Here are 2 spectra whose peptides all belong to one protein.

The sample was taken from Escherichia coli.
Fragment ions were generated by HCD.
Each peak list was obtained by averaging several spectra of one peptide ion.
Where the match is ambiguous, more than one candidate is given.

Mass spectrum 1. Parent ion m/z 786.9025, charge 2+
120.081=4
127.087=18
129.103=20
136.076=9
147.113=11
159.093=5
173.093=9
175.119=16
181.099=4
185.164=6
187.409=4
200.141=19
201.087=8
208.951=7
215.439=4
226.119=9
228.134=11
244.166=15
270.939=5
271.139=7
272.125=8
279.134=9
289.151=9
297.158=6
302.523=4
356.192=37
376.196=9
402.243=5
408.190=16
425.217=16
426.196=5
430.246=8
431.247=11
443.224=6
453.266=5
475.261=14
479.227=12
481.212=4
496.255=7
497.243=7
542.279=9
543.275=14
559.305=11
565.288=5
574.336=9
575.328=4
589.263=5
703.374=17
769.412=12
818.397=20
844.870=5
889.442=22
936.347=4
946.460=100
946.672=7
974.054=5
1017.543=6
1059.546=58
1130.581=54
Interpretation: EAAK[+43.0058]ALGADEVVNSR (prob. 0.99)
Annotation: 173.093: a2, 175.119: y1, 201.087: b2, 272.125: b3, 376.196: y3, 425.217: b4-H2O, 426.196: b4-NH3, 443.224: b4, 475.261: y4, 496.255: b5-H2O, 497.243: b5-NH3, 574.336: y5, 703.374: y6, 818.397: y7, 889.442: y8, 946.460: y9, 1059.546: y10, 1130.581: y11

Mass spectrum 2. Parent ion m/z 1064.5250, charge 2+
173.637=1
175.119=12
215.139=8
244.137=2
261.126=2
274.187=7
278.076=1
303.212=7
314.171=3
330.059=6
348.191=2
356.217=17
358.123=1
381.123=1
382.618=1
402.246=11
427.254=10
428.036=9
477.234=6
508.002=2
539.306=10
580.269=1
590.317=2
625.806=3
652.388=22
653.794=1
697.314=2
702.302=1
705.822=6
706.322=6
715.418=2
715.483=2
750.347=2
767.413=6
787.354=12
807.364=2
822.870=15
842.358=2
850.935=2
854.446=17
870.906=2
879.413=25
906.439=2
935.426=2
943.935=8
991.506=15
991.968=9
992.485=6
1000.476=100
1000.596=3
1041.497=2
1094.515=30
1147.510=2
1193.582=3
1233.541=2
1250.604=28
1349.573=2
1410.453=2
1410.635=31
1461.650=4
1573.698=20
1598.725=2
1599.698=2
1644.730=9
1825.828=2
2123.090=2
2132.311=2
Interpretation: KIEIAYC[+57.0215]GVCHSDLHQVR (prob. 0.99)
Annotation: 175.119: y1, 274.187: y2, 314.171: EIA internal, 348.191: IAY internal, 356.217: IEI internal, 381.123: YC[+57.0215]G internal, 402.246: y3, 427.254: IEIA internal, 477.234: EIAY internal, 539.306: y4, 625.806: y11++, 652.388: y5, 697.314: y12-NH3++, 705.822: y12++, 706.322: y12++ isotope, 767.413: y6, 787.354: y13++, 822.870: y14++, 854.446: y7, 870.906: y15-NH3++, 879.413: y15++, 935.426: y16-NH3++, 943.935: y16++, 991.506: y8, 991.968: y17-NH3++, 992.485: y17-NH3++ isotope, 1000.476: y17++, 1094.515: y9, 1193.582: y10, 1250.604: y11, 1410.635: y12, 1573.698: y13, 1644.730: y14

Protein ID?
Aldehyde reductase YahK (yahK, P75691).

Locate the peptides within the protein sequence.
KIEIAYCGVCHSDLHQVR (31-48), EAAKALGADEVVNSR (212-226).

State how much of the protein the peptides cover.
Residue count: 33 covered of 349 total (9%).